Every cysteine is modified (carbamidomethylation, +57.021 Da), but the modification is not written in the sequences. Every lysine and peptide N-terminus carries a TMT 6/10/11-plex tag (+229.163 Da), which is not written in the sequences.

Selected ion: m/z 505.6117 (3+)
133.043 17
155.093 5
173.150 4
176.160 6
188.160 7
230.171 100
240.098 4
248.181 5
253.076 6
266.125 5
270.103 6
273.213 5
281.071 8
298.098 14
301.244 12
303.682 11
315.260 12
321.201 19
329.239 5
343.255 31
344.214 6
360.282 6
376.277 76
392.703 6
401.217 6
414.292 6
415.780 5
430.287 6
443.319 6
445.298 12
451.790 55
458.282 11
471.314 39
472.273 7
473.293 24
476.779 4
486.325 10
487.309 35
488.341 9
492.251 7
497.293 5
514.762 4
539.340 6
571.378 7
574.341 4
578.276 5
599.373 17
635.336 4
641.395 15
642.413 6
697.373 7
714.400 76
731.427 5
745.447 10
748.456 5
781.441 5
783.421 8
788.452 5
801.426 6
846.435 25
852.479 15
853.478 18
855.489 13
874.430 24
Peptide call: LQQDCHQK
Conf.: 0.99
Other contenders: none found
Modified residues: only the fixed ones
Precursor error: +3.7 ppm
Matched intensity: 63%
Bonds covered: 6 of 7
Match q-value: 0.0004
Protein's organism: Mus musculus
Neutral mass: 1513.813 Da
Specificity: one end was not made by the enzyme
Residues whose order the peaks leave open: H6-Q7
Fragment annotation: 133.04 is Imm-C(cam), 230.17 is intact tag, 266.13 is internal-HQ, 270.10 is internal-CH-CO, 298.10 is internal-CH, 315.26 is a1, 321.20 is y3²⁺, 343.26 is b1, 376.28 is y1, 392.70 is y4-NH3²⁺, 401.22 is y4²⁺, 443.32 is a2, 471.31 is b2, 486.33 is y2-H2O, 487.31 is y2-NH3, 571.38 is a3, 578.28 is y7-NH3²⁺, 599.37 is b3, 641.40 is y3, 697.37 is b4-NH3, 714.40 is b4, 783.42 is y4-H2O, 801.43 is y4, 846.44 is a5, 874.43 is b5

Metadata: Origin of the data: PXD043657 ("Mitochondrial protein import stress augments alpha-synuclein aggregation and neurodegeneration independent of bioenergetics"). Sample origin: Mus musculus. Experimental condition: material: spinal cord, Triton X-100 insoluble fraction; extract: 0.5% Triton X-100 insoluble fraction. Enzyme used for proteolysis: trypsin. Instrument = Orbitrap Fusion Lumos.